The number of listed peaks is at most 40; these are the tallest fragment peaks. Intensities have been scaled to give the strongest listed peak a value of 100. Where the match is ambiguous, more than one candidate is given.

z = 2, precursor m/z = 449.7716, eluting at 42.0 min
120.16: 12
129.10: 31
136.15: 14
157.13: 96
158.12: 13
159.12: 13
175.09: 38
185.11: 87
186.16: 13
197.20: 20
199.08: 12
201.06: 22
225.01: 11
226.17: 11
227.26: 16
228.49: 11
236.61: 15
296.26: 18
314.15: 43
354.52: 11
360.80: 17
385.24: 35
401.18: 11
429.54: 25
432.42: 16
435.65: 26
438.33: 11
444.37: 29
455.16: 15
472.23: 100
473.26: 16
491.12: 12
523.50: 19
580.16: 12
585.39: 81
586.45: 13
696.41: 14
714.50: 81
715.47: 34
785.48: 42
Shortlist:
1. LAEISPIR	99%
Modified residues: none; Elemental formula: C40H71N11O12; Theoretical neutral mass: 897.5284 Da; Bonds covered: 6 of 7; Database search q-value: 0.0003; Precursor neutral mass: 897.529 Da
What each peak is:
120.16: 12 = ?
129.10: 31 = ?
136.15: 14 = ?
157.13: 96 = a2
158.12: 13 = ?
159.12: 13 = ?
175.09: 38 = y1
185.11: 87 = b2
186.16: 13 = ?
197.20: 20 = ?
199.08: 12 = ?
201.06: 22 = ?
225.01: 11 = ?
226.17: 11 = ?
227.26: 16 = ?
228.49: 11 = ?
236.61: 15 = y4 2+
296.26: 18 = ?
314.15: 43 = b3
354.52: 11 = ?
360.80: 17 = ?
385.24: 35 = y3
401.18: 11 = ?
429.54: 25 = ?
432.42: 16 = ?
435.65: 26 = ?
438.33: 11 = ?
444.37: 29 = ?
455.16: 15 = ?
472.23: 100 = y4
473.26: 16 = y4 13C
491.12: 12 = ?
523.50: 19 = ?
580.16: 12 = ?
585.39: 81 = y5
586.45: 13 = y5 13C
696.41: 14 = y6-H2O or a7
714.50: 81 = y6
715.47: 34 = y6 13C
785.48: 42 = y7

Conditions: Species: Methylorubrum extorquens PA1. Conditions of this sample: strain: PA1; material: bacterial cells. The proteins had been digested by trypsin. Run on Orbitrap Fusion, fragmented with HCD. Fragments were measured at unit resolution, so match them within 0.5 m/z.